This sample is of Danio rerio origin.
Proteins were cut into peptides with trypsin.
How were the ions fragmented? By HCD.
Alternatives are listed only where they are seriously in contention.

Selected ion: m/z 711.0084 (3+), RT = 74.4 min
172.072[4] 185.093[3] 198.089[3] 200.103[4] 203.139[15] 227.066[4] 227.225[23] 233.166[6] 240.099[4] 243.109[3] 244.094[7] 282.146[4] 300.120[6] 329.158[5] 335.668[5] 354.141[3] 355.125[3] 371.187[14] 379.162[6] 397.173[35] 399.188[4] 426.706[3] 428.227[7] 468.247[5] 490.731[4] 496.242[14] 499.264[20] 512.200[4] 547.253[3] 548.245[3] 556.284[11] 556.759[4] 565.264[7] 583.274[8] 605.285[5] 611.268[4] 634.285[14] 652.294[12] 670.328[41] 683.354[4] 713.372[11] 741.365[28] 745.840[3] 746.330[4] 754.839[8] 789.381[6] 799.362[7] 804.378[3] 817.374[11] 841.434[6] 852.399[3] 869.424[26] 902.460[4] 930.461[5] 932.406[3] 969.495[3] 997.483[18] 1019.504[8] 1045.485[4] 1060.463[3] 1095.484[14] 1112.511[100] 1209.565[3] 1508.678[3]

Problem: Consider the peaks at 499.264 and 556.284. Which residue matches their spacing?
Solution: Observed 57.020, residue mass 57.021, matched to glycine (G).

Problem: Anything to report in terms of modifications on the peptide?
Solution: None.

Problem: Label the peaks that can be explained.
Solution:
| m/z | ion |
|---|---|
| 172.072 | GN internal |
| 185.093 | PS internal |
| 200.103 | AQ internal |
| 203.139 | y2 |
| 243.109 | AGN internal |
| 244.094 | QD internal |
| 282.146 | PPS internal |
| 300.120 | PSD internal |
| 329.158 | b3 |
| 335.668 | b7++ |
| 371.187 | b8++ |
| 397.173 | DPPS internal |
| 399.188 | PSDV internal |
| 426.706 | b9-NH3++ |
| 428.227 | b4 |
| 490.731 | b10-NH3++ |
| 496.242 | PPSDV internal |
| 499.264 | b5 |
| 548.245 | b11-NH3++ |
| 556.284 | b6 |
| 556.759 | b11++ |
| 583.274 | PPSDVS internal |
| 605.285 | b12++ |
| 670.328 | b7 |
| 713.372 | a8 |
| 741.365 | b8 |
| 745.840 | b15-H2O++ |
| 746.330 | b15-NH3++ |
| 754.839 | b15++ |
| 804.378 | b16++ |
| 841.434 | a9 |
| 852.399 | b9-NH3 |
| 869.424 | b9 |
| 969.495 | a10 |
| 997.483 | b10 |
| 1019.504 | y10 |
| 1095.484 | b11-NH3 |
| 1112.511 | b11 |
| 1209.565 | b12 |
| 1508.678 | b15 |

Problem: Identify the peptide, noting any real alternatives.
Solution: RGDVAGNAQQDPPSDVSSFIA
Match confidence: almost certain

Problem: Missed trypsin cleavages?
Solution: The peptide has 1, after R1.

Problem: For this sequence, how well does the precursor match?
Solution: Error in ppm: +2.6 (calculated m/z 711.0065).

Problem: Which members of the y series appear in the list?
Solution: y2 and y10.